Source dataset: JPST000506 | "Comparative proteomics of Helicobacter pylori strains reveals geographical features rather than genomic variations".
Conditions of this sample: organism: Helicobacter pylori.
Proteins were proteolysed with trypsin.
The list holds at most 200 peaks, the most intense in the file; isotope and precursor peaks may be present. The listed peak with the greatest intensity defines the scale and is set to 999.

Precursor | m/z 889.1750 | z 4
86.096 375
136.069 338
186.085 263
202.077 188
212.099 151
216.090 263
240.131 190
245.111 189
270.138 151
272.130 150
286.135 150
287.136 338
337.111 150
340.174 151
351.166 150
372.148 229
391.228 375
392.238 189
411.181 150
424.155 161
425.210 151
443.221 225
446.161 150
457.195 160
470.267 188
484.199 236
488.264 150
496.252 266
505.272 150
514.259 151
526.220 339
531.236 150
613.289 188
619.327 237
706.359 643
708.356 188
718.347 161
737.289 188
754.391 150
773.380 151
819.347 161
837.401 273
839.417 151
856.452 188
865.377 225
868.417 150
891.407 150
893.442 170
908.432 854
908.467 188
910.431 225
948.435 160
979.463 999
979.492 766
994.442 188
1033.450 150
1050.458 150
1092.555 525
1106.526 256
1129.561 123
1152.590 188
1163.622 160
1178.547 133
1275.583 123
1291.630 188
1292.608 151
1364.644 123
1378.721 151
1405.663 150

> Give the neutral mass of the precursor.
3552.671 Da, the result of (m/z minus 1.00728) times 4.

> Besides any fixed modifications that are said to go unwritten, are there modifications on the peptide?
No, none to report.

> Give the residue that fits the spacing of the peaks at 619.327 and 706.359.
Subtraction gives 87.032, which matches the residue mass of serine (S) (87.032).

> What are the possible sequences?
NAPAAGQYNYQINQEQASNLSQALAAMSNNPFK [high]

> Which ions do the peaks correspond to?
86.096 imm L/I, 186.085 b2, 287.136 QAS internal, 391.228 y3, 392.238 y3 isotope, 425.210 b5, 488.264 y4-NH3, 505.272 y4, 619.327 y5, 706.359 y6, 773.380 b8, 837.401 y7, 891.407 y8-NH3, 908.432 y8, 979.463 y9, 1033.450 b10-NH3, 1050.458 b10, 1092.555 y10, 1163.622 y11, 1178.547 b11, 1291.630 b12, 1378.721 y13, 1405.663 b13

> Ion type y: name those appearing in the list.
y3, y4, y5, y6, y7, y8, y9, y10, y11 and y13.